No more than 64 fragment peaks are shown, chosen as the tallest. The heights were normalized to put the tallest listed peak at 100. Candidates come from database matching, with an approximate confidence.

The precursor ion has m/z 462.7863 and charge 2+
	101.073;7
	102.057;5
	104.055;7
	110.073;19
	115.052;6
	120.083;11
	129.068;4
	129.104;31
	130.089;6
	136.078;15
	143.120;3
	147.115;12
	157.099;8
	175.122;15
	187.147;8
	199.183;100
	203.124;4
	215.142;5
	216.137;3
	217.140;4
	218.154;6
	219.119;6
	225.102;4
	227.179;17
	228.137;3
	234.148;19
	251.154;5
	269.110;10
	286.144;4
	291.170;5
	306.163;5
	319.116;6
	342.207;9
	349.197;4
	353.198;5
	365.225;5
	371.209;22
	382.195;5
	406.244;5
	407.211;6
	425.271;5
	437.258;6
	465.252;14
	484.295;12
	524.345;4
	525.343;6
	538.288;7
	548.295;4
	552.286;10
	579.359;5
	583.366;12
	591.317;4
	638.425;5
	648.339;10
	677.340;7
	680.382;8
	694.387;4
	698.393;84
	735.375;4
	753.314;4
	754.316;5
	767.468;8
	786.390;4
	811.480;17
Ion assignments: {"147.115": "y1+ +K", "234.148": "y2+ +S", "371.209": "y3+ +H", "484.295": "y4+ +L", "583.366": "y5+ +V", "698.393": "y6+ +D", "811.480": "y7+ +I", "406.244": "y7++", "227.179": "b2+ +LI", "342.207": "b3+ +D", "129.104": "y1-H2O+", "130.089": "y1-NH3+", "216.137": "y2-H2O+", "353.198": "y3-H2O+", "680.382": "y6-H2O+", "199.183": "a2+", "225.102": "internal-HS", "251.154": "internal-LH", "437.258": "internal-VLHS", "465.252": "internal-DVLH", "110.073": "immonium H"}
First choice: LIDVLHSK (prob. 0.99)
PTMs: none
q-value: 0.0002
Source protein: Lipoprotein (metQ, A0A1D2LEG8)
Protein positions: 246-253
Organism: Brochothrix thermosphacta
Observed mass: 923.558 Da
Residues the ladder does not order: none

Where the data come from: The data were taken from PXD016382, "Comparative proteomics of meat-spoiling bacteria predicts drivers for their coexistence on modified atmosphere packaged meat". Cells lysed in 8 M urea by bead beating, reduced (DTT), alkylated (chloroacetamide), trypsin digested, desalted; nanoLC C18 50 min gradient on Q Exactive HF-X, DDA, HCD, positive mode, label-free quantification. The sample: material: bacterial cells; medium: meat simulation medium; time: exponential growth phase. Digestion was done with trypsin. Spectra were acquired by HCD fragmentation; the instrument was Q Exactive HF-X.